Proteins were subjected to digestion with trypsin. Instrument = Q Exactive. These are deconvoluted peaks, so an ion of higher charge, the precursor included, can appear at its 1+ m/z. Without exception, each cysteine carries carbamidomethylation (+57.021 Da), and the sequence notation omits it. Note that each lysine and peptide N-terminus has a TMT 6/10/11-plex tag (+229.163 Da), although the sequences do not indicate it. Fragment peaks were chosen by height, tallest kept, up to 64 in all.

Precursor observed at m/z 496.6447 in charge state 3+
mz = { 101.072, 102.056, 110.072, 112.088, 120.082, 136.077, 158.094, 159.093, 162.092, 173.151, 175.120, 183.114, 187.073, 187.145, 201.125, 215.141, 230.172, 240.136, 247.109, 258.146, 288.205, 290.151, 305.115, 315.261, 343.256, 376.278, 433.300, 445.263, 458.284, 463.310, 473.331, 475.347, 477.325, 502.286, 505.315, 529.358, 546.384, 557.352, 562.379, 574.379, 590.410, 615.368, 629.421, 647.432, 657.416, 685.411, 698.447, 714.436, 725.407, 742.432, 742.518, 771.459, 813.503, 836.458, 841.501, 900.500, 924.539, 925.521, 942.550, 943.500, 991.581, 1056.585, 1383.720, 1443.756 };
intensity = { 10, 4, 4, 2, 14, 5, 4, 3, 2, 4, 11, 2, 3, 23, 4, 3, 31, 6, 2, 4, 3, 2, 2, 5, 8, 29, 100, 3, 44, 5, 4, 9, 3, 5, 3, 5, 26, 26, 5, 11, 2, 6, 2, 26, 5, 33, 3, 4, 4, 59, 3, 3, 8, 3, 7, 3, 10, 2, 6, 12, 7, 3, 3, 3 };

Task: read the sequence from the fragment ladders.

Neutral mass 1486.912 Da (precursor m/z 496.6447, 3+).

y ions in order from the C-terminus, measured from water plus a proton (19.018):
y1 376.278: +357.260 = K(+229.16)
y2 433.300: +57.022 = G
y3 546.384: +113.084 = L/I
y4 647.432: +101.048 = T
How far from the last y ion to MH+? 840.49 = an unread stretch

b series read N-terminus first; origin at a proton (1.007):
b1 343.256: +342.249 = L/I with the terminal +229.16
b2 458.284: +115.028 = D
b3 557.352: +99.068 = V
b4 685.411: +128.059 = Q
b5 742.432: +57.021 = G
b6 841.501: +99.069 = V
b7 942.550: +101.049 = T
From the end of the b ladder to the whole peptide (MH+, less water): 527.36 = an unread stretch

Matched to IDVQGVTIGK, 1486.912 Da calc. Telling L from I takes more than these masses.

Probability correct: 99%
Peak identities: {"y1": 376.28, "y2": 433.30, "y3": 546.38, "y4": 647.43, "b1": 343.26, "b2": 458.28, "b3": 557.35, "b4": 685.41, "b5": 742.43, "b6": 841.50, "b7": 942.55, "y4-H2O": 629.42, "b5-NH3": 725.41, "b7-H2O": 924.54, "b7-NH3": 925.52, "a1": 315.26, "a3": 529.36, "a4": 657.42, "a5": 714.44, "a6": 813.50, "VT-H2O internal": 183.11, "TI-CO internal": 187.15, "VT internal": 201.13, "TI internal": 215.14, "GVT-H2O internal": 240.14, "GVT internal": 258.15, "Imm-Q": 101.07, "tag ion": 230.17}